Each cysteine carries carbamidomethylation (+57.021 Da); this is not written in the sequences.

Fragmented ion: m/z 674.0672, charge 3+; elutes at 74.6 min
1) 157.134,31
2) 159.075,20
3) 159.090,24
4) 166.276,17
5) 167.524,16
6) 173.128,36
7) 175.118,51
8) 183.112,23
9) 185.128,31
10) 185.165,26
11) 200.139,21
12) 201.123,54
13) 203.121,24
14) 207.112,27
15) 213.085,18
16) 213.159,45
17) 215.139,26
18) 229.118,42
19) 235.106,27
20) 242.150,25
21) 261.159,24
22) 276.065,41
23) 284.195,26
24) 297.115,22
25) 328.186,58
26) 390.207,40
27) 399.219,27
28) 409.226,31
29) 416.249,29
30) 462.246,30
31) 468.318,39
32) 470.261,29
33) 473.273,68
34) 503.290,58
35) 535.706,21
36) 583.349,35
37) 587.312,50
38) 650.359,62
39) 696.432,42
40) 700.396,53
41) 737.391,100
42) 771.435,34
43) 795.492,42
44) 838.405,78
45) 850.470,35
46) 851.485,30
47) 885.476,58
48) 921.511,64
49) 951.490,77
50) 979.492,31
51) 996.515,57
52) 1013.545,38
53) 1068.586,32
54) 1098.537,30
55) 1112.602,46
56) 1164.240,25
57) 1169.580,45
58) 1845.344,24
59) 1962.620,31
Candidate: LDVLAALVLVQNALNGPATK
Reliability: very high
Modifications: none | Elemental formula: C91H158N24O27 | Theoretical neutral mass: 2019.1728 Da | Intensity explained: 34% | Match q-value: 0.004 | Neutral mass: 2019.180 Da | Residues the ladder does not order: L1-D2, L4-A6, P17-K20
Ions assigned:
201.12 → a2
229.12 → b2
284.20 → internal-VLA
328.19 → b3
399.22 → y4-NH3
416.25 → y4
473.27 → y5
583.35 → b6
587.31 → y6
696.43 → b7
700.40 → y7
771.44 → y8
795.49 → b8
885.48 → y9
996.52 → y10-NH3
1013.55 → y10
1112.60 → y11

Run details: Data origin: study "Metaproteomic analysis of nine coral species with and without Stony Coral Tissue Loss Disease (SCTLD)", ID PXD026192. The sample: organism: Meandrina meandrites; material: coral nubbin (tissue with skeleton). Digestion protease: trypsin. Measured on Orbitrap Fusion Lumos.